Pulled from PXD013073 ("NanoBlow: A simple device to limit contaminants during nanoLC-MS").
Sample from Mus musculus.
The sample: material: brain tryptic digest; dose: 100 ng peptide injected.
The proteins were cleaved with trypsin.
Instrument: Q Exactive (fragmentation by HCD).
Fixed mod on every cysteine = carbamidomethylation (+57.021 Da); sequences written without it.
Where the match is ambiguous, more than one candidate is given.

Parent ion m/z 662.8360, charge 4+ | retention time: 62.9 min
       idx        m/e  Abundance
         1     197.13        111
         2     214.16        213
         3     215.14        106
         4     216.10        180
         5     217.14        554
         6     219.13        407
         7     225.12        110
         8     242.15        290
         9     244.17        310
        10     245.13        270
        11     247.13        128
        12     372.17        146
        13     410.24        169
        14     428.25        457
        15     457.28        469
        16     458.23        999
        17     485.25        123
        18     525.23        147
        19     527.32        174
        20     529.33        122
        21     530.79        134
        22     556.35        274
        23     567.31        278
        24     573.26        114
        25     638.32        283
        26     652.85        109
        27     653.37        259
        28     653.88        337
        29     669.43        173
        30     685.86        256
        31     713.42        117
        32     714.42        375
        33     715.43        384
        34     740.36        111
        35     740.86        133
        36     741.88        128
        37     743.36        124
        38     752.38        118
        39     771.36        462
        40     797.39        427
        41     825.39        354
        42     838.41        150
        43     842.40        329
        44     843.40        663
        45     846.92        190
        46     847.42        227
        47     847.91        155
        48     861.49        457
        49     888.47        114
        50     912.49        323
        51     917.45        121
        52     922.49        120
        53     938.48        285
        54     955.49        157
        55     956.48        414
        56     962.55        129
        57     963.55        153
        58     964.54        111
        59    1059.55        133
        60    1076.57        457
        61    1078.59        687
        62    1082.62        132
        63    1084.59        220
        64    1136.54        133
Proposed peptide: FSHLAADTIVNGAATSHLAPTDPADR (prob. 0.90)
Modifications: none
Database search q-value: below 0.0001
Protein match: Huntingtin-interacting protein 1-related protein (Hip1r, Q9JKY5)
Protein positions: 695-720
Order taken from the database: F1-H3, A5-T8, G12-H17, P20-T21, P23-D25
Fragment ions: y4+ 458.23 | y5+ 573.26 | y7+ 771.36 | y8+ 842.40 | y9+ 955.49 | y15++ 740.36 | y16++ 797.39 | y17++ 846.92 | b3+ 372.17 | b4+ 485.25 | b8+ 843.40 | b9+ 956.48 | b17++ 847.42 | b25+++ 825.39 | b9-H2O+ 938.48 | b17-H2O++ 838.41 | internal TIVN 428.25 | y15++ iso1 740.86